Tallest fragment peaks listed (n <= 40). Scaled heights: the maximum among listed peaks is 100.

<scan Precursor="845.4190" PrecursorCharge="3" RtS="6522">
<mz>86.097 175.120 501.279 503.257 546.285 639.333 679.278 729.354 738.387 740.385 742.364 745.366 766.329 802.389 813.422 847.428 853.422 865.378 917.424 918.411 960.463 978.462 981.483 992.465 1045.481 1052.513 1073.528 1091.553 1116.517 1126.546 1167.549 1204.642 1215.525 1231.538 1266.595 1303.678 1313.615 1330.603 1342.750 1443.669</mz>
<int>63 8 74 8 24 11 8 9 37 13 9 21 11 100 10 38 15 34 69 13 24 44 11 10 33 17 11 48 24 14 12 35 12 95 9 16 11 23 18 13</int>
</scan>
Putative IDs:
1) VMSM[Oxidation]VDSVLLLVDAQDGPM[Oxidation]PQTR (low, 60%)
2) VM[Oxidation]SMVDSVLLLVDAQDGPM[Oxidation]PQTR (low, 40%)
Positional isomers that this scan does not fully resolve.
Fragment annotation (first sequence): 86.097 = L/I immonium, 175.120 = y(1), 501.279 = y(4), 679.278 = b(6), 738.387 = y(7)-CH4SO, 745.366 = y(6), 802.389 = y(7), 853.422 = y(8)-CH4SO, 865.378 = b(8), 917.424 = y(8), 960.463 = b(9)-H2O, 978.462 = b(9), 1045.481 = y(9), 1052.513 = y(10)-CH4SO, 1073.528 = b(10)-H2O, 1091.553 = b(10), 1116.517 = y(10), 1204.642 = b(11), 1231.538 = y(11), 1303.678 = b(12), 1330.603 = y(12), 1443.669 = y(13)

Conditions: The origin of the sample is Pseudomonas fluorescens. Sample details: material: cells; medium: BHI broth; time: 24 h growth; extract: whole-cell lysate, tryptic digest. The peptides result from digestion with trypsin. The experiment used TripleTOF 6600 as its mass spectrometer.